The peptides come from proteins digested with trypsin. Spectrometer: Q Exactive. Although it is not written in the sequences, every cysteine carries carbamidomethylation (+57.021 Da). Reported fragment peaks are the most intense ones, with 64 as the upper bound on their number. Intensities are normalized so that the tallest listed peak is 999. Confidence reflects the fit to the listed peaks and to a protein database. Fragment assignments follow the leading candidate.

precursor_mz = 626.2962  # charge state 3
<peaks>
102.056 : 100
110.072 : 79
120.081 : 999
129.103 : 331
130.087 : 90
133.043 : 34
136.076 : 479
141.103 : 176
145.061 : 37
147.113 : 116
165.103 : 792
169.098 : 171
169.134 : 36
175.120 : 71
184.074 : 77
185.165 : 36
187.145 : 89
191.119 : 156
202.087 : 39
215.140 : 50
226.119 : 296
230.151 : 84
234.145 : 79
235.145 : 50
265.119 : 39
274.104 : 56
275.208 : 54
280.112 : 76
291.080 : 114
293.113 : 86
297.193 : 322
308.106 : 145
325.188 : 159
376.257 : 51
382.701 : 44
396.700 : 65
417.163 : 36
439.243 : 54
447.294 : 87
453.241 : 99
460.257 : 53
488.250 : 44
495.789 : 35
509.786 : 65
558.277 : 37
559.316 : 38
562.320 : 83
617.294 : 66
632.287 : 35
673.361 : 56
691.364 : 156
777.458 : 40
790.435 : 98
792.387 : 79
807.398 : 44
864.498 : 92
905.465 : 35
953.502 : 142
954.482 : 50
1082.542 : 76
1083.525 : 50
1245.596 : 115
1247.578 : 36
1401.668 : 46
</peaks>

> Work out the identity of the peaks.
147.11 = y1 +K, 275.21 = y2 +K, 376.26 = y3 +T, 447.29 = y4 +A, 562.32 = y5 +D, 691.36 = y6 +E, 790.44 = y7 +V, 953.50 = y8 +Y, 1082.54 = y9 +E, 1245.60 = y10 +Y, 308.11 = b2 +FC, 632.29 = b6, 129.10 = y1-H2O, 130.09 = y1-NH3, 673.36 = y6-H2O, 280.11 = a2, 226.12 = int PAG, 325.19 = int PAGV, 417.16 = int EDAT, 488.25 = int PAGVY, 617.29 = int PAGVYE, 102.06 = imm E, 120.08 = imm F, 133.04 = imm C(cam), 136.08 = imm Y

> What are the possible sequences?
1. FCPAGVYEYVEDATKK (0.99)

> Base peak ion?
The ion imm F accounts for m/z 120.081: the immonium ion of phenylalanine.

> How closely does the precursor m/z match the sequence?
Compared with the calculated m/z (626.2977), the error amounts to -2.4 ppm.

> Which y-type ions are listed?
y1, y2, y3, y4, y5, y6, y7, y8, y9 and y10.

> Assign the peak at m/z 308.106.
Identity of m/z 308.106: b2 - the first 2 residues (FC), charge 1+.